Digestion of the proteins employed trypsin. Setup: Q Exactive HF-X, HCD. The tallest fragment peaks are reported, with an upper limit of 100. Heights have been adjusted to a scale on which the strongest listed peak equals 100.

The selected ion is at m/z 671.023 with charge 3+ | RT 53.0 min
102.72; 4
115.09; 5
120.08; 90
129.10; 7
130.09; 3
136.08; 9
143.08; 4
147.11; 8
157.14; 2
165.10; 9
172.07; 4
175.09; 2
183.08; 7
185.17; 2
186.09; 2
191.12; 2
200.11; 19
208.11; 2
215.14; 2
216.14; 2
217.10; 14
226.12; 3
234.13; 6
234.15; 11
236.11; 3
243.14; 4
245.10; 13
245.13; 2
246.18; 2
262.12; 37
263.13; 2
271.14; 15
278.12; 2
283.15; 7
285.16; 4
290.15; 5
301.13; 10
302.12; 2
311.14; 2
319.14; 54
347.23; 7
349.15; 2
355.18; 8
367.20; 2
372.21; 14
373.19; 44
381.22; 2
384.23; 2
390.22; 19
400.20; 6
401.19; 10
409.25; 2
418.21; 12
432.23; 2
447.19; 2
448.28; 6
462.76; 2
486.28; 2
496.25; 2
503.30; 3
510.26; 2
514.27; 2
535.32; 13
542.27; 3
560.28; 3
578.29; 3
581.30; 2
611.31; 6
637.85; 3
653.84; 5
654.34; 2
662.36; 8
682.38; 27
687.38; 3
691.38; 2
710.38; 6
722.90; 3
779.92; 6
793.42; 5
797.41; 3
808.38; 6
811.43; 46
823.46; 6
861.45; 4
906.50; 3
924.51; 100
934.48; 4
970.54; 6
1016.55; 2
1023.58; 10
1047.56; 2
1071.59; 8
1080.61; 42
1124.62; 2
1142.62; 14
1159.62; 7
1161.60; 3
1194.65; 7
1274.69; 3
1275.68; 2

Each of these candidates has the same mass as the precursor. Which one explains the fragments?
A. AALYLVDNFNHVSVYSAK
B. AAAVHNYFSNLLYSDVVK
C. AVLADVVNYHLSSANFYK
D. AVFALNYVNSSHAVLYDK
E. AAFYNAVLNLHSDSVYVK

The answer is AAFYNAVLNLHSDSVYVK, option E. Ion matches (b and y): 3 for A, 5 for B, 1 for C, 2 for D and 16 for E.

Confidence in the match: near certain, 99%
Labelled peaks: 115.09 = a2; 120.08 = imm F; 129.10 = y1-18; 130.09 = y1-17; 136.08 = imm Y; 143.08 = b2; 147.11 = y1; 246.18 = y2; 290.15 = b3; 409.25 = y3; 581.30 = y10^2+; 637.85 = y11^2+; 687.38 = y12^2+; 710.38 = y6; 722.90 = y13^2+; 779.92 = y14^2+; 797.41 = y7; 861.45 = y15^2+; 934.48 = y8; 1047.56 = y9; 1161.60 = y10; 1274.69 = y11